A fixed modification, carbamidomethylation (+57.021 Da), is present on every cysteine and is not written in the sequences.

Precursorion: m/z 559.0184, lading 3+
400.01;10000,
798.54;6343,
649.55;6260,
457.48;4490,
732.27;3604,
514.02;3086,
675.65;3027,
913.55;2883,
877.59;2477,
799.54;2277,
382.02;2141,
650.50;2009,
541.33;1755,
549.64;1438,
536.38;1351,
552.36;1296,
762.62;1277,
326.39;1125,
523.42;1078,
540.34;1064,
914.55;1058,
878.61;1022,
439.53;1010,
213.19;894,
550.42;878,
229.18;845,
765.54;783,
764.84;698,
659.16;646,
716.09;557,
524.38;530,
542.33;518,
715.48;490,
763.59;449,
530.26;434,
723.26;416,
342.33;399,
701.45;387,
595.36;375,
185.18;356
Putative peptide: VLIPLLLDPDNLIVK
P(correct): 99%
Alternatives: -
Theoretical neutral mass: 1674.0331 Da | Explained intensity: 84% | Cleavages seen: 8 of 14 | Order not fixed by the main ion series: V1-L2, P4-L6, D10-L12, V14-K15
Identified fragments: a(2)+ = 185.18 | b(2)+ = 213.19 | y(2)-NH3+ = 229.18 | b(3)+ = 326.39 | y(3)-NH3+ = 342.33 | b(7)++ = 382.02 | y(7)++ = 400.01 | b(8)++ = 439.53 | y(8)++ = 457.48 | y(9)++ = 514.02 | b(5)+ or b(10)-H2O++ = 536.38 | b(6)+ = 649.55 | b(6)+ isotope = 650.50 | b(12)++ = 659.16 | y(12)++ = 675.65 | y(6)+ = 701.45 | b(13)++ = 715.48 | y(13)++ = 732.27 | b(7)+ = 762.62 | b(7)+ isotope = 763.59 | y(7)+ = 798.54 | y(7)+ isotope = 799.54 | b(8)+ = 877.59 | b(8)+ isotope = 878.61 | y(8)+ = 913.55 | y(8)+ isotope = 914.55

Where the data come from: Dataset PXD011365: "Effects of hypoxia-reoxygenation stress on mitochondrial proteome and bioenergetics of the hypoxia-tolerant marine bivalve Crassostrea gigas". This one is from Magallana gigas. Experimental condition: material: gill mitochondria; extract: phosphoprotein-enriched mitochondrial proteins. The digesting enzyme was trypsin. Fragment m/z values are accurate only to about 0.5.